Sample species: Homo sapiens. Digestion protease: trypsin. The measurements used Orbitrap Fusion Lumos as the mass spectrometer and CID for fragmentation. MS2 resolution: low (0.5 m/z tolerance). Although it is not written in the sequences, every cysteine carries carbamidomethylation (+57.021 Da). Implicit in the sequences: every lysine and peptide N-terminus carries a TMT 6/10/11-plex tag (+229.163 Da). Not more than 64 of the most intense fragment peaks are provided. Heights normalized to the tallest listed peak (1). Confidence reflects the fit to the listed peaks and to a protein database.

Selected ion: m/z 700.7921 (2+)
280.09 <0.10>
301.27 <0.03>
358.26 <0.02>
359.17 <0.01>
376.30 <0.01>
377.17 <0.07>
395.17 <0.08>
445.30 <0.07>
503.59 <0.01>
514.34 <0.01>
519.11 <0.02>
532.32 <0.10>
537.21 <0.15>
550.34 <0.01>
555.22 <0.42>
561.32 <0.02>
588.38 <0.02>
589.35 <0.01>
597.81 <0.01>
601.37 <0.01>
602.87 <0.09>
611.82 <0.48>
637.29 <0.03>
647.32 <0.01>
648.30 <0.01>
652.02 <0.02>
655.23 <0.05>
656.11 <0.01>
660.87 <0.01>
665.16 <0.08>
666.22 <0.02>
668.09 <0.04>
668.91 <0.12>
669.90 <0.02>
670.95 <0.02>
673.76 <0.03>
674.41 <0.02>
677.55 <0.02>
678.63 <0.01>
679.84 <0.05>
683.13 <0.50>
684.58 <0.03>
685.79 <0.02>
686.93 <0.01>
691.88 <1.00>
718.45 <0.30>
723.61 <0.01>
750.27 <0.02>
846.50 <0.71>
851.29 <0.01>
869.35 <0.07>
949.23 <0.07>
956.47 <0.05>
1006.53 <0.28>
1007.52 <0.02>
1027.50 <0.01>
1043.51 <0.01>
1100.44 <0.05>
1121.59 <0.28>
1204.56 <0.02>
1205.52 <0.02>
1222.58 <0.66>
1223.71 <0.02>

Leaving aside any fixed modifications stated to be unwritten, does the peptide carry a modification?
None.

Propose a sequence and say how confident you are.
1. AGSSWQCDTC (prob. 0.99)

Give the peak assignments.
280.09,y2
301.27,b1
377.17,y3-H2O
395.17,y3
445.30,b3
532.32,b4
537.21,y4-H2O
555.22,y4
665.16,y5-H2O
683.13,y5
691.88,precursor-H2O++
718.45,b5
846.50,b6
869.35,y6
956.47,y7
1006.53,b7
1007.52,b7 M+1
1100.44,y9
1121.59,b8
1204.56,b9-H2O
1222.58,b9
1223.71,b9 M+1

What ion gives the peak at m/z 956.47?
m/z 956.47 represents y7, namely the last 7 residues (SWQCDTC), charge 1+.

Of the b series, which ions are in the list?
b1, b3, b4, b5, b6, b7, b8 and b9.

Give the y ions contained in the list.
y2, y3, y4, y5, y6, y7 and y9.

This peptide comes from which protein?
Nuclear pore complex protein Nup153 (NUP153, P49790), residues 658 to 667.